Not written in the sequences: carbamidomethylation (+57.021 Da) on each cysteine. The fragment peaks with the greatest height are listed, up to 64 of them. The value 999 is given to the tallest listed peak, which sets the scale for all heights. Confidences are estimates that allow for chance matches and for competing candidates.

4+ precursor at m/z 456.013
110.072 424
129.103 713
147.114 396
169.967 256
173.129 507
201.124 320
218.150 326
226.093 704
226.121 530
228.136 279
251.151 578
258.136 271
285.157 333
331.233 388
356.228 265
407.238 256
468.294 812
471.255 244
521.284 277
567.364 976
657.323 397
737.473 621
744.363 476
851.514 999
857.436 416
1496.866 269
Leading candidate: INKLDADSLNGLVHLAK
Certainty: 99%
Runners-up: nothing close
PTMs: none; Elemental formula: C80H137N23O25; Calculated monoisotopic mass: 1820.0156 Da; Backbone bonds with an ion: 10 of 16; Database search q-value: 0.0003; Organism: Pogona vitticeps; Precursor neutral mass: 1820.023 Da; Residues whose order the peaks leave open: I1-N2, L4-S8, G11-L12
Explained peaks: 110.072 (Imm-H), 129.103 (y1-18), 147.114 (y1), 201.124 (y2-17), 218.150 (y2), 228.136 (b2), 251.151 (internal HL), 285.157 (internal LNG), 331.233 (y3), 356.228 (b3), 468.294 (y4), 471.255 (internal NKLD), 567.364 (y5), 737.473 (y7), 851.514 (y8), 857.436 (b8)

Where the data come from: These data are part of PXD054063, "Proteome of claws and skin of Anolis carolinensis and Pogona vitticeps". The study covers Anolis carolinensis and Pogona vitticeps. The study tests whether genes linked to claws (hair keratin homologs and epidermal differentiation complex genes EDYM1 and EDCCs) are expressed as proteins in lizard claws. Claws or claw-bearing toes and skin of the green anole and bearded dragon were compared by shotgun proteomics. Sample details: material: back skin. The enzyme used for digestion was trypsin. Spectra were recorded on Orbitrap Exploris 480 using HCD fragmentation.